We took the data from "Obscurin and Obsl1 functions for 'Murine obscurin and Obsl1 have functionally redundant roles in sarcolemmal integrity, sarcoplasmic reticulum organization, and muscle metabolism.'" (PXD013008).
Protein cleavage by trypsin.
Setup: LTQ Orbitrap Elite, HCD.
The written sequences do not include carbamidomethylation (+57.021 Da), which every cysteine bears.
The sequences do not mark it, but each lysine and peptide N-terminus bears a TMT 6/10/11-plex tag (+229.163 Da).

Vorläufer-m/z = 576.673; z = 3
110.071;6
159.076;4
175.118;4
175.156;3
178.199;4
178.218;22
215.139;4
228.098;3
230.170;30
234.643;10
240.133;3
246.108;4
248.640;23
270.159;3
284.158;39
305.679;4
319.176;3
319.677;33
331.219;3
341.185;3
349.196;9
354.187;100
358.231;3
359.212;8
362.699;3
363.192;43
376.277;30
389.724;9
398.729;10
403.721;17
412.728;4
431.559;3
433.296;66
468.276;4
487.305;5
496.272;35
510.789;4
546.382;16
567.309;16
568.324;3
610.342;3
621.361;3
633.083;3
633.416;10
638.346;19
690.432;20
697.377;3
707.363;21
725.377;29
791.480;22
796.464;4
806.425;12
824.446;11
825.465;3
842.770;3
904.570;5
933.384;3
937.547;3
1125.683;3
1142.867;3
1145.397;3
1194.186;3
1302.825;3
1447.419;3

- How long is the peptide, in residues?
  Length: 13 residues.

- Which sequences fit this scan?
  - EHAASVLTGSLGK	99%

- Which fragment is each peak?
  110.071 -> immonium H | 159.076 -> int. AS | 215.139 -> int. LT | 228.098 -> int. TGS-H2O | 230.170 -> tag ion | 246.108 -> int. TGS | 248.640 -> b2++ | 284.158 -> b3++ | 319.677 -> b4++ | 331.219 -> a1 | 354.187 -> b5-H2O++ | 359.212 -> b1 | 363.192 -> b5++ | 376.277 -> y1 | 403.721 -> b6-H2O++ | 412.728 -> b6++ | 433.296 -> y2 | 468.276 -> a2 | 496.272 -> b2 | 510.789 -> b8-H2O++ | 546.382 -> y3 | 567.309 -> b3 | 633.416 -> y4 | 638.346 -> b4 | 690.432 -> y5 | 707.363 -> b5-H2O | 725.377 -> b5 | 791.480 -> y6 | 806.425 -> b6-H2O | 824.446 -> b6 | 904.570 -> y7

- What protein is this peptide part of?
  F-box only protein 40 (Fbxo40, P62932), residues 226 to 238.

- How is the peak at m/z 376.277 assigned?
  At m/z 376.277: y1, corresponding to the last residue (K), charge 1+.

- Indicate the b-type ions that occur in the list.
  b1, b2, b3, b4, b5 and b6.